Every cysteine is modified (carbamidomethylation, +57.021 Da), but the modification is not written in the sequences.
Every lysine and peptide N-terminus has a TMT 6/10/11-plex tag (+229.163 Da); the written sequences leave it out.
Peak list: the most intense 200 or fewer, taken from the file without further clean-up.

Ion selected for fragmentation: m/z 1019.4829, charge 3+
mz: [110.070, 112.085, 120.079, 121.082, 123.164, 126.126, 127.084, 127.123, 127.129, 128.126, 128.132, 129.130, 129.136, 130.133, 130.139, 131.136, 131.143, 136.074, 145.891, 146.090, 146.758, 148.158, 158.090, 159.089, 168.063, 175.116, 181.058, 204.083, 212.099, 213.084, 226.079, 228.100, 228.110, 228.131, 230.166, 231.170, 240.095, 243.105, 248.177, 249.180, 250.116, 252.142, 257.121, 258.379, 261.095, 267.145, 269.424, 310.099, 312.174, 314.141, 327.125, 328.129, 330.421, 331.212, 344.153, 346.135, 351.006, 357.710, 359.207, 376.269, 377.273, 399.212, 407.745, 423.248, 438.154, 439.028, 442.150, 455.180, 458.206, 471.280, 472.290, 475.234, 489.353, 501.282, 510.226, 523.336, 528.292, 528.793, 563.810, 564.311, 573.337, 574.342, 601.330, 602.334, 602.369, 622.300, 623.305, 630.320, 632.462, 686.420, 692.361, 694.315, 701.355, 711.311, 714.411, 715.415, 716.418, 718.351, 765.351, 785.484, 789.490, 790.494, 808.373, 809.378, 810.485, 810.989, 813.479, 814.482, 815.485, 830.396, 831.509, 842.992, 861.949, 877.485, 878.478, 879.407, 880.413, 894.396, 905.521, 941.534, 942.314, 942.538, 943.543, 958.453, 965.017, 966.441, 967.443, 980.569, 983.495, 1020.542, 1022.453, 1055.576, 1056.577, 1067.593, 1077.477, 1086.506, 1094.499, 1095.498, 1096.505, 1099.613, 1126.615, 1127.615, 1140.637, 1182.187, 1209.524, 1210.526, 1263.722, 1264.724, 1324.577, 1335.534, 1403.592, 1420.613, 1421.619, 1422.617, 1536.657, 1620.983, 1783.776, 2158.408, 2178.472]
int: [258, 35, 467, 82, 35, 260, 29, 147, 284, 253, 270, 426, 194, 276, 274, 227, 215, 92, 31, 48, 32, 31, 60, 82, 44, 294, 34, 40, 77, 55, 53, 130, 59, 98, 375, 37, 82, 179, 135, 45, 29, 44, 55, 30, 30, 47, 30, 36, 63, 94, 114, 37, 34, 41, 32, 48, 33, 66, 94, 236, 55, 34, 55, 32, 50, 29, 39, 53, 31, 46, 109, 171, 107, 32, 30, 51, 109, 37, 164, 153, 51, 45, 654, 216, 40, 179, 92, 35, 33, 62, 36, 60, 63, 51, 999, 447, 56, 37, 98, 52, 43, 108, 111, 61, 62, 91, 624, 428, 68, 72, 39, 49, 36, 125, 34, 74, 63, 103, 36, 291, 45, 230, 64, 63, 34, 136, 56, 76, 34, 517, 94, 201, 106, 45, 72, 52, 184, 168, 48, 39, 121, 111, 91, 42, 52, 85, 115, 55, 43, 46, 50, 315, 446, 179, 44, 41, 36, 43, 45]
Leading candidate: ELELVQNAFFTDPNDQSAWFYHR - 0.99
Modified residues: only the fixed ones
Molecular formula: C138[13C]4H199N34[15N]O41
Calculated monoisotopic mass: 3055.4667 Da
Matched intensity: 70%
Backbone bonds with an ion: 18 of 22
Organism: Mus musculus
Observed mass: 3055.427 Da
Fragment assignments: imm(H) at 110.07, imm(R-NH3) at 112.09, imm(F) at 120.08, imm(F) M+1 at 121.08, reporter at 126.13, reporter at 127.12, reporter at 127.13, reporter at 128.13, reporter at 128.13, reporter at 129.13, reporter at 129.14, reporter at 130.13, reporter at 130.14, reporter at 131.14, reporter at 131.14, imm(Y) at 136.07, y1-NH3 at 158.09, imm(W) at 159.09, y1 at 175.12, int. PN at 212.10, int. DP at 213.08, int. VQ at 228.13, cleaved tag at 230.17, cleaved tag M+1 at 231.17, int. QN at 243.11, y2 at 312.17, int. QNA at 314.14, int. DPN at 327.13, int. DPN M+1 at 328.13, a1 at 331.21, b1 at 359.21, int. DPND at 442.15, int. PNDQ at 455.18, y3-NH3 at 458.21, b2 at 472.29, y3 at 475.23, a3 at 573.34, b3 at 601.33, b3 M+1 at 602.33, y4 at 622.30, y4 M+1 at 623.31, a4 at 686.42, b4 at 714.41, b4 M+1 at 715.42, b4 M+2 at 716.42, a5 at 785.48, y5 at 808.37, y5 M+1 at 809.38, b5 at 813.48, b5 M+1 at 814.48, b5 M+2 at 815.49, y6 at 879.41, y6 M+1 at 880.41, b6 at 941.53, b6 M+1 at 942.54, b6 M+2 at 943.54, y7 at 966.44, y7 M+1 at 967.44, b7 at 1055.58, b7 M+1 at 1056.58, y8-NH3 at 1077.48, y8 at 1094.50, y8 M+1 at 1095.50, y8 M+2 at 1096.51, b8 at 1126.62, b8 M+1 at 1127.62, y9 at 1209.52, y11-NH3 at 1403.59, y11 at 1420.61, y11 M+1 at 1421.62, y11 M+2 at 1422.62

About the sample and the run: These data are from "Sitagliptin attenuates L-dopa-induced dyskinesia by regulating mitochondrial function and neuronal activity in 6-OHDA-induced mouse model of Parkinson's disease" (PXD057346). This sample is of Mus musculus origin. Conditions of this sample: run type: fraction series; material: striatum; mixed conditions: vehicle + L-dopa and sitagliptin + L-dopa; fraction: fraction 09. Proteolytic enzyme: trypsin. Setup: Orbitrap Exploris 240, HCD.